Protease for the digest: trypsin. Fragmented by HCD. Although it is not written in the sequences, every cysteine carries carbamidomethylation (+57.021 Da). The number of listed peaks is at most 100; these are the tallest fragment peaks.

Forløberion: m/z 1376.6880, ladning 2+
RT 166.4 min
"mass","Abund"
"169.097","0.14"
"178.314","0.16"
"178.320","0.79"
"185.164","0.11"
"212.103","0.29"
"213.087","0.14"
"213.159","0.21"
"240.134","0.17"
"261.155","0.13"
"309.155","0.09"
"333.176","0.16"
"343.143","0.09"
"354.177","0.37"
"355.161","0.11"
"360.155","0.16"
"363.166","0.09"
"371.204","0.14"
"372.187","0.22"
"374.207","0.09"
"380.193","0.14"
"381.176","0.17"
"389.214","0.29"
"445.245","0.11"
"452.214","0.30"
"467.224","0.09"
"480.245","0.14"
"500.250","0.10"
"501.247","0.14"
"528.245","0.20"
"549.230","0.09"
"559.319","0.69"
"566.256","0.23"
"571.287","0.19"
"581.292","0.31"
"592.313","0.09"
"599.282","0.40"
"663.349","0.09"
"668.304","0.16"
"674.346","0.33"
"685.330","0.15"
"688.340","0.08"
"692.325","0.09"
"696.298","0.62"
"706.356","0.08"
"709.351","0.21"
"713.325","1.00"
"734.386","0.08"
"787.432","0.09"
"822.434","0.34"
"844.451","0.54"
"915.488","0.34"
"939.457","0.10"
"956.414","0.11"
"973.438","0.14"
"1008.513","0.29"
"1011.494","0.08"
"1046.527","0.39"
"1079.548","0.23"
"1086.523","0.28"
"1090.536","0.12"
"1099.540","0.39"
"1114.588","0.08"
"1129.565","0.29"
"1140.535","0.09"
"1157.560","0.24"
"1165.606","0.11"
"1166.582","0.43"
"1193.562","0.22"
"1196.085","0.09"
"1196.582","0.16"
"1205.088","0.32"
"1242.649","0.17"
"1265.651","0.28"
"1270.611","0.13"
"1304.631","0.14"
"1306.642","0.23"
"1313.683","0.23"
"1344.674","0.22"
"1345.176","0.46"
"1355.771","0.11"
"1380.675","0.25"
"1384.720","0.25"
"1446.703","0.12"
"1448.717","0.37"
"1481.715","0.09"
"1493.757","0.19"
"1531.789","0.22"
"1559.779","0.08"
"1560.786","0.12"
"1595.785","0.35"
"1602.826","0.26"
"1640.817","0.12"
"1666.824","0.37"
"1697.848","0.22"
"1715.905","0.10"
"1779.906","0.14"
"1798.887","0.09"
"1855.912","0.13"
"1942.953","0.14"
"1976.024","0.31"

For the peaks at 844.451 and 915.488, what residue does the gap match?
A residue mass of 71.037, that of alanine (A), matches the observed gap of 71.037.

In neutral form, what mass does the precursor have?
2751.361 Da = 2 × (m/z − 1.00728).

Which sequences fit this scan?
FPDPAANPYLAFAALM(ox)MAGLDGIQNK
Certainty: very likely
Next best: nothing close

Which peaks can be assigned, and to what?
240.134 internal-PAA, 261.155 y2, 354.177 internal-PAAN, 355.161 internal-DPAA, 360.155 b3, 371.204 y3-H2O, 372.187 y3-NH3, 374.207 internal-PYL, 381.176 internal-PDPA, 389.214 y3, 445.245 internal-PYLA, 452.214 internal-PDPAA, 500.250 a5, 528.245 b5, 559.319 y5, 566.256 internal-PDPAAN, 571.287 a6, 592.313 internal-PYLAF, 599.282 b6, 663.349 internal-PYLAFA, 674.346 y6, 685.330 a7, 696.298 b7-NH3, 713.325 b7, 787.432 y7, 844.451 y8, 915.488 y9, 956.414 b9-NH3, 973.438 b9, 1046.527 y10, 1086.523 b10, 1129.565 a11, 1140.535 b11-NH3, 1157.560 b11, 1193.562 y11, 1242.649 y12-CH4SO, 1304.631 b12, 1306.642 y12, 1313.683 y13-CH4SO, 1344.674 prec-CH4SO 2+, 1345.176 prec-CH4SO 2+ 13C, 1384.720 y14-CH4SO, 1446.703 b14, 1448.717 y14, 1531.789 a15, 1559.779 b15, 1560.786 b15 13C, 1595.785 y15, 1602.826 y16-CH4SO, 1666.824 y16, 1715.905 y17-CH4SO, 1779.906 y17, 1976.024 y19-CH4SO